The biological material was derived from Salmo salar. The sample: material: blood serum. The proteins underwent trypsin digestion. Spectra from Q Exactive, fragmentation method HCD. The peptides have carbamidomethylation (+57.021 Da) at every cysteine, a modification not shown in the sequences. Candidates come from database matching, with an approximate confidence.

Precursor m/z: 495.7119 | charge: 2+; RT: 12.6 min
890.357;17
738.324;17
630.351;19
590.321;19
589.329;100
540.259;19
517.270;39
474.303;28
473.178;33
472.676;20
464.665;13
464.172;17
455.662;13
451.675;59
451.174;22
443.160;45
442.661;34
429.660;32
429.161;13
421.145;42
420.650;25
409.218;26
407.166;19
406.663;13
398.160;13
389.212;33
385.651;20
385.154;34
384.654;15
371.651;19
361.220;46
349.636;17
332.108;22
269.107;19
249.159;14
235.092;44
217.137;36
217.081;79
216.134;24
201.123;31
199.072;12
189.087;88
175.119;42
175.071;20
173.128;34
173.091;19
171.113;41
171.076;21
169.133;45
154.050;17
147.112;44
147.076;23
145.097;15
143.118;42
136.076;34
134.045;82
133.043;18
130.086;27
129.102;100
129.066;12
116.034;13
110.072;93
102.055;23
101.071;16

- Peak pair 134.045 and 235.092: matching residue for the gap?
  A residue mass of 101.048, that of threonine (T), matches the observed gap of 101.047.

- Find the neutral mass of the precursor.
  989.409 Da = 2 × (m/z − 1.00728).

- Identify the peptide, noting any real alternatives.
  #1 ATVHMSETD (99%)

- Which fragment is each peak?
  102.06 is immonium E; 110.07 is immonium H; 116.03 is y1-H2O; 134.05 is y1; 145.10 is a2; 173.09 is b2; 217.08 is y2-H2O; 235.09 is y2; 409.22 is b4; 540.26 is b5; 738.32 is b7-H2O

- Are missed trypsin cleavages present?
  Missed sites: 0.

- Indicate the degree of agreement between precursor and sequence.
  The calculated m/z equals 495.7135; accordingly, the error equals -3.2 ppm.